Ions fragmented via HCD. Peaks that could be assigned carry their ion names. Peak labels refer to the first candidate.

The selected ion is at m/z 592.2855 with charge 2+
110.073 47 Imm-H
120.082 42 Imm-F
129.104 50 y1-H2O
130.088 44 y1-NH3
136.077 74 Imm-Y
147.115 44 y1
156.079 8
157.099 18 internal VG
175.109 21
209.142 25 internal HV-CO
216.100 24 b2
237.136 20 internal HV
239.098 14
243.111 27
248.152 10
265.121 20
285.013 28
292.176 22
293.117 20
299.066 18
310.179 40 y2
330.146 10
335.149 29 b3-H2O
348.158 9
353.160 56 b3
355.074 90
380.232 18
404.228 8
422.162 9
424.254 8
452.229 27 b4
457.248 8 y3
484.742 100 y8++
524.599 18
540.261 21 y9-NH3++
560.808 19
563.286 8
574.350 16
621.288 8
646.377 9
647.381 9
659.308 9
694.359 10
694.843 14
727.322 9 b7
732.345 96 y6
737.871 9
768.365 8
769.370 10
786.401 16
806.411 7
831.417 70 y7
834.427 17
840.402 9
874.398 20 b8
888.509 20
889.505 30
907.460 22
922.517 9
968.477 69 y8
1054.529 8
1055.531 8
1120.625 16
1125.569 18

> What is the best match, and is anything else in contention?
SQHVGSMFYK - firm, 99%

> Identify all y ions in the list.
y1, y2, y3, y6, y7 and y8.

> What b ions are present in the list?
b2, b3, b4, b7 and b8.